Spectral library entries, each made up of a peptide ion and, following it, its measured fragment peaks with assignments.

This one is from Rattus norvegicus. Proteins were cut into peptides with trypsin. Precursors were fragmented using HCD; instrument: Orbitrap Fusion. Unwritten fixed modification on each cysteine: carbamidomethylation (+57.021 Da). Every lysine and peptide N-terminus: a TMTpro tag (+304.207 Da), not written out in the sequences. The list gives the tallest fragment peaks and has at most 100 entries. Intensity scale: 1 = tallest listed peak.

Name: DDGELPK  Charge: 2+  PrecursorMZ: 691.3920
120.081 [0.023] / 136.076 [0.017] / 146.139 [0.019] / 147.473 [0.015] /
148.152 [0.017] / 151.156 [0.017] / 173.150 [0.022] / 173.497 [0.056] /
173.502 [0.087] / 176.160 [0.025] / 178.167 [0.016] / 179.170 [0.027] /
179.450 [0.015] / 182.404 [0.015] / 190.392 [0.015] / 192.011 [0.014] /
203.635 [0.016] / 220.849 [0.017] / 229.659 [0.017] / 230.170 [0.390] /
232.177 [0.072] / 233.180 [0.129] / 244.166 [0.026] / 269.900 [0.016] /
276.216 [0.034] / 277.220 [0.053] / 281.267 [0.016] / 287.122 [0.016] /
302.099 [0.028] [internal DGE] / 305.215 [0.228] [intact tag] / 317.876 [0.018] / 319.210 [0.032] /
323.225 [0.020] / 348.257 [0.029] / 370.210 [0.020] / 374.224 [0.035] /
374.900 [0.018] / 376.231 [0.028] / 376.290 [0.021] / 387.237 [0.041] [y4-NH3(2+)] /
388.235 [0.023] / 388.288 [0.088] / 389.238 [0.032] / 390.304 [0.040] /
391.244 [0.028] / 392.248 [0.043] [a1] / 394.254 [0.055] / 416.451 [0.021] /
418.299 [0.066] / 420.242 [0.195] [b1] / 434.257 [0.043] / 451.320 [0.231] [y1] /
497.338 [0.017] / 510.563 [0.019] / 535.269 [0.230] [b2] / 545.259 [0.020] /
548.373 [1.000] [y2] / 554.894 [0.017] / 562.353 [0.020] / 592.289 [0.031] [b3] /
613.947 [0.018] / 650.415 [0.048] / 661.458 [0.084] [y3] / 662.460 [0.104] /
673.885 [0.055] / 682.891 [0.040] / 693.337 [0.083] [a4] / 706.449 [0.031] /
721.333 [0.446] [b4] / 766.482 [0.023] / 803.459 [0.019] / 806.421 [0.091] [a5] /
807.425 [0.153] / 817.409 [0.032] / 834.417 [0.265] [b5] / 835.419 [0.408] /
842.613 [0.020] / 847.520 [0.070] [y5] / 848.524 [0.110] / 931.474 [0.020] [b6] /
962.547 [0.047] [y6] / 963.552 [0.055] [y6 13C] / 965.505 [0.040] / 1057.319 [0.020] /
1078.578 [0.045] / 1153.624 [0.053] / 1173.627 [0.022] / 1204.632 [0.044] /
1207.651 [0.019] / 1208.641 [0.026] / 1209.655 [0.035] / 1221.649 [0.098] /
1222.651 [0.168] / 1224.658 [0.078] / 1225.661 [0.115] / 1226.663 [0.222] /
1236.419 [0.021] / 1249.561 [0.019] / 1350.570 [0.019] / 1356.300 [0.018]
Match confidence: almost certain, 99%

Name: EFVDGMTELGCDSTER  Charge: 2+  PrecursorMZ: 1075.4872
157.097 [0.047] / 173.501 [0.240] / 175.119 [0.357] [y1] / 179.170 [0.065] /
183.149 [0.566] / 211.144 [0.359] / 226.118 [0.069] / 229.155 [0.086] /
230.170 [0.302] / 232.177 [0.094] / 233.180 [0.229] / 266.114 [0.240] /
287.135 [0.086] [y2-NH3] / 298.176 [0.076] / 304.161 [0.063] [y2] / 305.214 [0.347] [intact tag] /
323.171 [0.086] / 323.225 [0.595] / 326.208 [0.059] / 333.086 [0.061] [internal GCD] /
335.171 [0.168] / 348.256 [0.067] / 363.166 [0.203] / 382.209 [0.082] /
390.303 [0.158] / 392.193 [0.047] / 406.262 [0.124] [a1] / 410.203 [0.110] /
418.298 [0.426] / 426.726 [0.063] / 433.255 [0.048] / 434.257 [0.680] [b1] /
448.255 [0.171] / 451.320 [0.149] / 476.250 [0.130] / 492.241 [1.000] [y4] /
519.346 [0.082] / 553.330 [0.085] [a2] / 565.295 [0.049] / 581.325 [0.351] [b2] /
607.266 [0.056] [y5] / 619.374 [0.047] / 634.373 [0.705] / 652.399 [0.079] [a3] /
680.393 [0.265] [b3] / 735.401 [0.066] / 755.459 [0.111] / 769.440 [0.188] /
774.081 [0.051] / 795.420 [0.487] [b4] / 797.436 [0.416] / 802.443 [0.139] /
807.291 [0.084] [y7-NH3] / 811.441 [0.073] / 811.775 [0.117] / 812.110 [0.073] /
824.321 [0.168] [y7] / 824.440 [0.054] / 830.448 [0.155] / 830.783 [0.322] /
831.116 [0.160] / 852.441 [0.198] [b5] / 860.471 [0.068] / 862.798 [0.094] /
863.134 [0.100] / 863.466 [0.047] / 865.447 [0.072] / 879.443 [0.085] /
882.525 [0.085] / 888.468 [0.436] / 910.519 [0.265] / 918.830 [0.052] /
919.163 [0.051] / 922.990 [0.055] / 937.404 [0.176] [y8] / 938.166 [0.049] /
941.491 [0.062] / 960.842 [0.052] / 961.176 [0.128] / 967.513 [0.071] /
983.481 [0.125] [b6] / 1011.567 [0.663] / 1057.551 [0.049] / 1133.081 [0.051] /
1160.115 [0.092] / 1167.492 [0.084] [y10] / 1202.658 [0.114] / 1213.567 [0.064] [b8] /
1216.647 [0.058] / 1245.166 [0.087] / 1326.666 [0.054] [b9] / 1337.548 [0.053] [y12-H2O] /
1355.555 [0.806] [y12] / 1441.257 [0.057] / 1470.581 [0.186] [y13] / 1620.819 [0.058] /
1716.717 [0.070] [y15] / 1988.835 [0.129] / 1992.835 [0.114] / 1994.851 [0.091]
Match confidence: almost certain, 99%

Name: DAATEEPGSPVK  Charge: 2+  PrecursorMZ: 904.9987
155.081 [0.026] [internal PG] / 169.133 [0.029] / 173.150 [0.027] / 173.502 [0.083] /
178.166 [0.024] / 214.119 [0.018] / 224.103 [0.023] [internal PGS-H2O] / 230.170 [0.310] /
232.177 [0.068] / 233.180 [0.118] / 242.113 [0.056] [internal PGS] / 248.194 [0.021] /
259.092 [0.018] [internal EE] / 305.214 [0.215] [intact tag] / 322.241 [0.028] / 323.225 [0.018] /
339.166 [0.019] [internal PGSP] / 348.257 [0.046] / 353.145 [0.018] / 360.140 [0.023] [internal TEE] /
387.701 [0.021] / 388.288 [0.081] / 404.283 [0.019] / 410.240 [0.025] /
415.268 [0.020] / 417.213 [0.019] / 418.278 [0.026] / 419.237 [0.021] /
420.241 [0.613] [b1] / 434.257 [0.041] / 438.234 [0.055] [internal PGSPV] / 450.316 [0.019] /
451.320 [0.891] [y1] / 463.284 [0.082] [a2] / 486.305 [0.020] / 487.303 [0.044] /
491.278 [0.331] [b2] / 492.323 [0.041] / 522.357 [0.018] / 534.320 [0.088] [a3] /
550.389 [0.036] [y2] / 556.329 [0.017] / 562.315 [0.438] [b3] / 566.847 [0.024] /
574.335 [0.018] / 584.340 [0.071] / 619.337 [0.050] / 635.369 [0.045] [a4] /
635.404 [0.033] / 645.352 [0.084] [b4-H2O] / 646.438 [0.034] / 647.441 [1.000] [y3] /
656.373 [0.018] / 659.385 [0.042] / 663.363 [0.245] [b4] / 716.461 [0.027] [y4-H2O] /
727.412 [0.058] / 728.412 [0.075] / 730.420 [0.037] / 732.424 [0.048] /
733.428 [0.070] / 734.473 [0.177] [y4] / 748.380 [0.045] / 764.410 [0.062] [a5] /
774.395 [0.083] [b5-H2O] / 791.494 [0.101] [y5] / 792.406 [0.417] [b5] / 870.536 [0.066] [y6-H2O] /
877.419 [0.018] / 888.547 [0.921] [y6] / 893.454 [0.138] [a6] / 895.992 [0.095] [precursor-H2O(2+)] /
920.447 [0.022] / 921.448 [0.834] [b6] / 961.138 [0.018] / 999.579 [0.113] [y7-H2O] /
1017.589 [0.081] [y7] / 1018.502 [0.046] [b7] / 1057.509 [0.033] [b8-H2O] / 1075.522 [0.080] [b8] /
1134.559 [0.070] [a9] / 1144.543 [0.094] [b9-H2O] / 1146.632 [0.052] [y8] / 1162.554 [0.215] [b9] /
1228.616 [0.018] / 1247.680 [0.089] [y9] / 1318.716 [0.026] [y10] / 1358.675 [0.082] [b11] /
1376.684 [0.018] / 1389.753 [0.061] [y11] / 1579.825 [0.029] / 1580.809 [0.018] /
1629.848 [0.017] / 1630.837 [0.020] / 1633.856 [0.023] / 1635.847 [0.024] /
1647.851 [0.050] / 1648.852 [0.151] / 1651.865 [0.053] / 1653.869 [0.110]
Match confidence: almost certain, 99%

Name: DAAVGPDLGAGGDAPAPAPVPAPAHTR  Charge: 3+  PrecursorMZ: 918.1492
141.102 [0.241] [internal AP-CO] / 155.081 [0.032] [internal GP] / 169.097 [0.389] [internal AP] / 169.134 [0.227] [internal PV-CO] /
173.500 [0.042] / 175.119 [0.057] [y1] / 197.092 [0.031] / 197.128 [0.126] [internal PV] /
213.087 [0.149] [internal PD] / 222.124 [0.029] / 230.077 [0.080] [internal GGD] / 230.170 [0.049] /
233.180 [0.026] / 240.134 [0.064] [internal APA] / 266.150 [0.200] [internal PAP] / 270.108 [0.376] [internal GPD] /
276.167 [0.054] [y2] / 291.161 [0.098] [y5(2+)] / 301.114 [0.105] [internal AGGD] / 305.214 [0.036] [intact tag] /
306.156 [0.032] [internal PAH] / 309.192 [0.047] / 326.171 [0.035] [internal PDL] / 327.130 [0.049] /
337.187 [0.173] [internal APAP] / 337.223 [0.083] / 340.125 [0.055] / 352.162 [0.026] /
355.197 [0.054] / 358.136 [0.090] / 359.706 [0.036] / 365.218 [0.153] [internal PAPV] /
369.177 [0.083] [internal VGPD] / 372.151 [0.035] / 375.206 [0.246] [y7(2+)] / 380.156 [0.035] /
383.193 [0.096] [internal GPDL] / 396.199 [0.028] [y3-NH3] / 398.167 [0.032] / 412.219 [0.031] /
413.225 [0.050] [y3] / 420.241 [0.238] [b1] / 429.173 [0.028] / 433.273 [0.032] /
440.214 [0.084] / 451.320 [0.036] / 463.283 [0.023] [a2] / 465.746 [0.074] /
471.219 [0.033] / 473.267 [0.063] [y9(2+)] / 474.246 [0.022] [internal PAPAH] / 484.262 [0.029] [y4] /
491.278 [0.205] [b2] / 493.241 [0.023] / 505.313 [0.024] / 508.786 [0.023] [y10(2+)] /
511.251 [0.025] [internal PDLGAG] / 522.288 [0.078] / 533.309 [0.038] [internal PAPAPV] / 534.320 [0.079] [a3] /
541.794 [0.039] / 550.799 [0.110] / 557.312 [0.056] [y11(2+)] / 561.313 [0.023] /
562.315 [0.740] [b3] / 564.289 [0.089] [y5-NH3] / 579.378 [0.023] / 581.315 [0.265] [y5] /
586.318 [0.026] / 633.389 [0.103] [a4] / 652.353 [0.043] [y6] / 660.382 [0.034] /
661.384 [1.000] [b4] / 678.446 [0.027] / 683.299 [0.045] / 691.847 [0.039] /
718.405 [0.425] [b5] / 727.365 [0.036] / 732.379 [0.079] [y7-NH3] / 740.321 [0.064] /
749.405 [0.811] [y7] / 848.473 [0.057] [y8] / 928.499 [0.036] [y9-NH3] / 929.487 [0.022] /
930.485 [0.420] [b7] / 945.526 [0.473] [y9] / 1016.564 [0.089] [y10] / 1043.569 [0.136] [b8] /
1059.507 [0.025] / 1096.591 [0.043] [y11-NH3] / 1100.590 [0.079] [b9] / 1113.616 [0.522] [y11] /
1158.574 [0.023] / 1171.628 [0.046] [b10] / 1184.653 [0.095] [y12] / 1228.650 [0.024] [b11] /
1281.706 [0.344] [y13] / 1352.742 [0.056] [y14] / 1400.697 [0.072] [b13] / 1471.732 [0.047] [b14]
Match confidence: almost certain, 99%

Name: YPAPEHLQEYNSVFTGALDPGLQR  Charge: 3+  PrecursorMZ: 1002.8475
120.081 [0.016] [F immonium] / 124.087 [0.011] / 136.076 [0.011] [Y immonium] / 158.092 [0.014] [y1-NH3] /
159.092 [0.038] / 173.500 [0.063] / 175.119 [0.074] [y1] / 199.108 [0.014] [internal PE-CO] /
223.155 [0.012] [internal HL-CO] / 227.103 [0.023] [internal PE] / 230.170 [0.036] / 233.180 [0.013] /
242.150 [0.022] [internal LQ] / 246.156 [0.014] / 251.150 [0.019] [internal HL] / 267.109 [0.013] [internal EH] /
286.151 [0.017] [y2-NH3] / 303.177 [0.015] [y2] / 305.215 [0.046] [intact tag] / 336.167 [0.023] /
364.162 [0.039] [internal PEH] / 380.228 [0.087] / 388.288 [0.014] / 396.224 [0.022] [internal PGLQ] /
404.283 [0.017] / 413.251 [0.011] / 440.283 [0.049] [a1] / 451.320 [0.038] /
467.275 [0.020] / 468.278 [0.263] [b1] / 473.267 [0.043] / 477.262 [0.016] /
486.267 [0.087] / 491.259 [0.011] [b6-H2O(2+)] / 499.764 [0.015] / 500.265 [0.294] [b6(2+)] /
504.256 [0.011] / 508.281 [0.018] / 510.304 [0.018] / 523.321 [0.033] /
532.252 [0.017] [internal PAPEH] / 540.802 [0.012] / 542.809 [0.017] / 548.373 [0.020] /
552.325 [0.013] / 553.310 [0.079] [y5-NH3] / 554.799 [0.011] / 556.807 [0.091] [b7(2+)] /
565.322 [0.032] / 570.336 [1.000] [y5] / 605.304 [0.015] [internal PEHLQ] / 606.839 [0.022] /
608.373 [0.024] [a3] / 620.836 [0.116] [b8(2+)] / 622.388 [0.078] / 635.365 [0.019] /
636.368 [0.173] [b3] / 645.336 [0.020] [internal PAPEHL] / 663.363 [0.012] / 668.336 [0.014] [y6-NH3] /
671.359 [0.025] / 685.358 [0.164] [y6] / 752.892 [0.017] / 759.448 [0.025] /
766.889 [0.045] [b10(2+)] / 773.395 [0.014] / 795.366 [0.011] / 814.905 [0.010] [b11-H2O(2+)] /
823.910 [0.054] [b11(2+)] / 834.469 [0.022] [a5] / 853.430 [0.010] / 858.421 [0.052] [b12-H2O(2+)] /
861.461 [0.018] / 862.463 [0.175] [b5] / 867.427 [0.026] [b12(2+)] / 907.954 [0.025] [b13-H2O(2+)] /
926.505 [0.025] [y9] / 970.522 [0.012] / 971.527 [0.016] [a6] / 999.522 [0.049] [b6] /
1027.553 [0.035] [y10] / 1112.606 [0.020] [b7] / 1174.622 [0.054] [y11] / 1273.692 [0.020] [y12] /
1360.724 [0.025] [y13] / 1427.574 [0.014] / 1474.767 [0.015] [y14] / 1526.643 [0.011] /
1637.832 [0.015] [y15]
Match confidence: almost certain, 99%